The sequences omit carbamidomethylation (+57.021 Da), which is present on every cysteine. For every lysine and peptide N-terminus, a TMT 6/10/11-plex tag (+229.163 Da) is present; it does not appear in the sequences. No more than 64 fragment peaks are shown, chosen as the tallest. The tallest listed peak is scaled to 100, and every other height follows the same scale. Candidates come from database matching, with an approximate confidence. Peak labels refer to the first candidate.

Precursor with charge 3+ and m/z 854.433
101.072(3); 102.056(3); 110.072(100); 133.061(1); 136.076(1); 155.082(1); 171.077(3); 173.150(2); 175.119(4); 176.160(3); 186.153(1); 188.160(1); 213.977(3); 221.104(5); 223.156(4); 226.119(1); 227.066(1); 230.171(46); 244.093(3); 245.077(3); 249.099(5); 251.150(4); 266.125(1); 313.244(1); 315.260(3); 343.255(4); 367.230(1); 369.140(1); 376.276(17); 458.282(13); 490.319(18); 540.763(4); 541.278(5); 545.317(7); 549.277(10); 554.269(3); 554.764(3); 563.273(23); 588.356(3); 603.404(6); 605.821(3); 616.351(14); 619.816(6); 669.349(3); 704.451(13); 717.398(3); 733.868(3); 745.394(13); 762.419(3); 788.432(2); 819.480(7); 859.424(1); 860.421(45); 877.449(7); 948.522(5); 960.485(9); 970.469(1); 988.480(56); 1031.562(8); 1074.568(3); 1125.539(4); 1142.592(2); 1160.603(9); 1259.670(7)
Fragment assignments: 110.072 imm H | 988.480 b7 | 230.171 cleaved tag | 860.421 b6 | 563.273 b8++ | 490.319 y2 | 376.276 y1 | 616.351 b4 | 704.451 y4 | 745.394 b5 | 458.282 b2 | 960.485 a7 | 1160.603 y8-CH4SO | 1031.562 y7-CH4SO | 819.480 y5 | 545.317 b3 | 1259.670 y9-CH4SO | 603.404 y3 | 619.816 b9++ | 948.522 y6 | 223.156 int. HL-CO | 343.255 b1 | 1125.539 b8 | 251.150 int. HL | 554.764 b8-NH3++ | 717.398 a5 | 669.349 b10++ | 588.356 a4 | 554.269 b8-H2O++ | 733.868 b11++ | 244.093 int. DQ | 315.260 a1 | 101.072 imm Q | 245.077 int. ED | 102.056 imm E | 970.469 b7-H2O | 266.125 int. QH | 227.066 int. ED-H2O
Possible identities: {"LDSAEDQHLVEM(ox)EDTLNK": 0.99}
Modified residues: oxidation on M12
Molecular formula: C102[13C]8H179N25[15N]2O40S
Bond coverage: 17 of 17
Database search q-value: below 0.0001
Source protein: CAP-Gly domain-containing linker protein 1 (Clip1, Q922J3)
Taxon: Mus musculus
Observed mass: 2560.277 Da

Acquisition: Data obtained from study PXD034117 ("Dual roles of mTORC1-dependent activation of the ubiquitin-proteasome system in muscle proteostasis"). The specimen is from Mus musculus. Sample details: material: skeletal muscle. Digestion of the proteins employed trypsin. Source instrument: Q Exactive HF.